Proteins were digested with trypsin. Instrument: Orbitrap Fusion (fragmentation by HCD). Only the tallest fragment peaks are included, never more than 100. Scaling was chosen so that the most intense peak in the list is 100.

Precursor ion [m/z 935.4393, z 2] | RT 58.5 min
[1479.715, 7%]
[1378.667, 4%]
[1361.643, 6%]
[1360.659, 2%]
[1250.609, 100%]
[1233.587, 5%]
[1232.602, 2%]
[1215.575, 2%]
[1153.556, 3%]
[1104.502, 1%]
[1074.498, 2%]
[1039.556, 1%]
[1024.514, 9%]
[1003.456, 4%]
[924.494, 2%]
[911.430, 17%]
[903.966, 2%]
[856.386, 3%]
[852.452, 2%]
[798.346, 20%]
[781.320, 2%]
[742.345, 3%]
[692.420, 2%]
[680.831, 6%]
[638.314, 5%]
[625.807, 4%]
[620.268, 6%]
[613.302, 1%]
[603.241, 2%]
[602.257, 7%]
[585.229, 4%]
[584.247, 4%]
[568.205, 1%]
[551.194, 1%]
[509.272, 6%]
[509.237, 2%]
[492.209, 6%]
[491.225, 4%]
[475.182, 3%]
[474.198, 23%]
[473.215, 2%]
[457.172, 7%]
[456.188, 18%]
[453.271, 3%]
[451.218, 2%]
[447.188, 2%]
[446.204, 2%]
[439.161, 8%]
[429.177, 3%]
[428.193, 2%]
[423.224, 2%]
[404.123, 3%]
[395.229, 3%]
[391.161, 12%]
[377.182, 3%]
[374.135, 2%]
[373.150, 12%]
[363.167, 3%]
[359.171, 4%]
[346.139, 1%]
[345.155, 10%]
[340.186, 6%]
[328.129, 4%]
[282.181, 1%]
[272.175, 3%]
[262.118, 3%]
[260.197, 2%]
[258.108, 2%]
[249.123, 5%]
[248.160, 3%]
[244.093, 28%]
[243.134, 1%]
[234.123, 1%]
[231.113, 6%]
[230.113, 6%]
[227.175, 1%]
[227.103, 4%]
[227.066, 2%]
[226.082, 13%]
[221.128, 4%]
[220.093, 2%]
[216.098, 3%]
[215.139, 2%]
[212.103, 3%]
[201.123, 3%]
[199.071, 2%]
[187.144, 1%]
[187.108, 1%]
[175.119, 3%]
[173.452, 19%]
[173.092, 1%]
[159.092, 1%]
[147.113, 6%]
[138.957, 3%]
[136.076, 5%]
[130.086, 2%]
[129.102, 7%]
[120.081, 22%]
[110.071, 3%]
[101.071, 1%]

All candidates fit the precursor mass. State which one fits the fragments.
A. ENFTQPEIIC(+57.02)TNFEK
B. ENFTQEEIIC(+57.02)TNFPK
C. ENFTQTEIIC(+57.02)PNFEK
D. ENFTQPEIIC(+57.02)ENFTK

Final answer: D, ENFTQPEIIC(+57.02)ENFTK.

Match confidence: near certain, 99%
Ions assigned: 1250.609: y10 | 244.093: b2 | 474.198: b4-H2O | 120.081: immonium F | 798.346: y6 | 911.430: y7 | 226.082: b2-H2O | 373.150: b3-H2O | 391.161: b3 | 1024.514: y8 | 602.257: b5-H2O | 129.102: y1-H2O | 1479.715: y12 | 340.186: int(PEI) | 1361.643: y11-NH3 | 509.272: y4 | 620.268: b5 | 492.209: b4 | 230.113: int(TQ) | 147.113: y1 | 231.113: int(FT-H2O) | 680.831: y11-H2O 2+ | 1233.587: y10-NH3 | 638.314: y5 | 249.123: int(FT) | 221.128: int(FT-CO) | 359.171: int(FTQ-H2O) | 1378.667: y11 | 491.225: int(NFTQ) | 227.103: int(PE) | 625.807: y10 2+ | 377.182: int(FTQ) | 248.160: y2 | 262.118: int(NF) | 1153.556: y9 | 475.182: b4-NH3 | 453.271: int(PEII) | 742.345: int(PEIIC(+57.02)E) | 395.229: y3 | 212.103: int(TQ-H2O) | 216.098: a2 | 363.167: a3 | 404.123: int(C(+57.02)EN) | 1232.602: y10-H2O | 215.139: int(EI-CO) | 374.135: b3-NH3 | 1360.659: y11-H2O | 130.086: y1-NH3 | 781.320: y6-NH3 | 603.241: b5-NH3 | 227.066: b2-NH3 | 613.302: int(PEIIC(+57.02)) | 101.071: immonium Q | 234.123: int(NF-CO) | 551.194: int(C(+57.02)ENF) | 243.134: int(EI) | 227.175: int(II)